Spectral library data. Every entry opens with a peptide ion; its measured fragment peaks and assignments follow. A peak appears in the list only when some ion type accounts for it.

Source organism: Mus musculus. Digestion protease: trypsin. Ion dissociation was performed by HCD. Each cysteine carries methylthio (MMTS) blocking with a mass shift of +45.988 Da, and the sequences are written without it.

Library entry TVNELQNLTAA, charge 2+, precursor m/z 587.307
84.045 9 immonium E-H2O
86.097 100 immonium L/I
87.056 9 immonium N
90.055 11 y1
101.071 12 immonium Q
102.055 10 immonium E
161.092 66 y2
173.128 85 a2
183.113 5 b2-H2O
201.123 54 b2
262.139 10 y3
311.171 12 int(NLT-H2O)
329.181 6 int(NLT)
356.193 10 int(LQN)
357.176 11 int(NEL)
444.209 14 b4
539.284 4 b5-H2O
557.291 11 b5
685.354 9 b6
782.370 5 b7-NH3
799.391 17 b7
912.473 11 b8
Estimated probability: 99%

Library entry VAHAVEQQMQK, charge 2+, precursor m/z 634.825
147.113 25 y1
209.104 20 int(AH)
258.145 16 y2-NH3
275.170 11 y2
290.161 4 b3-H2O
308.171 53 b3
351.214 7 a4
379.209 24 b4
406.211 14 y3
478.275 13 b5
541.257 11 y9-NH3^2
549.771 100 y9^2
585.294 21 y10^2
662.325 10 y5
791.370 31 y6
863.433 23 b8
890.439 41 y7
961.476 70 y8
994.471 11 b9
1098.524 11 y9
1122.543 7 b10
Estimated probability: 99%

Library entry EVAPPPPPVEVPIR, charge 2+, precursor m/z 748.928
141.102 6 int(AP-CO)
167.118 6 int(PP-CO)
169.097 6 int(AP)
175.119 7 y1
195.113 13 int(PP)
197.129 2 int(PV)
201.123 7 a2
211.108 2 b2-H2O
229.119 7 b2
266.149 1 int(APP)
282.144 4 b3-H2O
300.156 2 b3
326.171 2 int(PVE)
385.256 2 y3
405.249 6 y7^2
453.775 24 y8^2
484.325 4 y4
502.300 64 y9^2
550.827 66 y10^2
599.354 100 y11^2
809.489 8 y7
906.542 14 y8
1003.595 37 y9
1100.647 42 y10
1197.702 16 y11
Estimated probability: 99%

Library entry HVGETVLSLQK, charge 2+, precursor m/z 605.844
84.045 7 immonium E-H2O
84.081 9 immonium K-NH3
86.097 25 immonium L/I
101.071 14 immonium Q
102.055 2 immonium E
110.072 76 immonium H
129.102 23 y1-H2O
130.086 11 y1-NH3
147.113 21 y1
173.129 2 int(TV-CO)
201.124 6 int(TV)
209.140 100 a2
237.135 81 b2
242.150 5 int(LQ)
257.161 9 y2-H2O
258.145 15 y2-NH3
275.171 10 y2
276.145 2 b3-H2O
294.157 2 b3
388.256 7 y3
403.214 4 b8-H2O^2
412.220 2 b8^2
423.200 7 b4
475.288 14 y4
524.248 2 b5
588.373 8 y5
596.841 6 precursor-H2O^2
623.315 12 b6
687.442 2 y6
736.401 10 b7
788.489 5 y7
805.424 12 b8-H2O
823.430 13 b8
917.531 2 y8
918.508 10 b9-H2O
936.517 6 b9
956.542 2 y9-H2O
957.531 2 y9-NH3
974.553 71 y9
1064.576 2 b10
1065.572 2 b10 M+1
1073.622 19 y10
Estimated probability: 99%